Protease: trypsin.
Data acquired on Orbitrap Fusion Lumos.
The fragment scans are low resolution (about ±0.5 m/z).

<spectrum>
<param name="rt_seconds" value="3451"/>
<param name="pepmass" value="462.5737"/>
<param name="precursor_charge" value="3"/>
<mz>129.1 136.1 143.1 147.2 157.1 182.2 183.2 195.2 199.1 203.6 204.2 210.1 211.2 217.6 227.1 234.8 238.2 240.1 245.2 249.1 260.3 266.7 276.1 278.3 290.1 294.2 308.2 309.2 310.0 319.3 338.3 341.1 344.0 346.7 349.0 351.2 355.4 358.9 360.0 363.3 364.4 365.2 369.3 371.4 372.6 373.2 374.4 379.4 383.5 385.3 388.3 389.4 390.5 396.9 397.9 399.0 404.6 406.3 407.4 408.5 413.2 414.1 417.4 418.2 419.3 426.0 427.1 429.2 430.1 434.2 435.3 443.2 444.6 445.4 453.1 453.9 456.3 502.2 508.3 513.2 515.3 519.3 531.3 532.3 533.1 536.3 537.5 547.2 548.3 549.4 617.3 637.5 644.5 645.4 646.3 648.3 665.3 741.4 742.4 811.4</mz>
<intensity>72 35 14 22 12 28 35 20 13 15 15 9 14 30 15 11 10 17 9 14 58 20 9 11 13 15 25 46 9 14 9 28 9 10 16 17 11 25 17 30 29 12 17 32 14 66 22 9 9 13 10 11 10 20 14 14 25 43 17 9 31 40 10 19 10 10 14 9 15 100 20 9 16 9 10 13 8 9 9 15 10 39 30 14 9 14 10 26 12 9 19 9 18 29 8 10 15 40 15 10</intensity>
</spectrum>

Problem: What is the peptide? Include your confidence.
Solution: RHS(ph)AIPLGTPEK
Certainty: confident, 99%
Not ruled out: nothing close

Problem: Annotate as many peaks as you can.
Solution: a1 or y1-H2O (129.1); y1 (147.2); y2 (276.1); b2 (294.2); y7++ (371.4); y3 (373.2); y3 isotope (374.4); b11+++ (414.1); p-H3PO4+++ (430.1); b4-H3PO4 (434.2); b4-H3PO4 isotope (435.3); y5 (531.3); y6 or b6-H3PO4 (644.5); b5 (645.4); b5 isotope (646.3); y7 (741.4)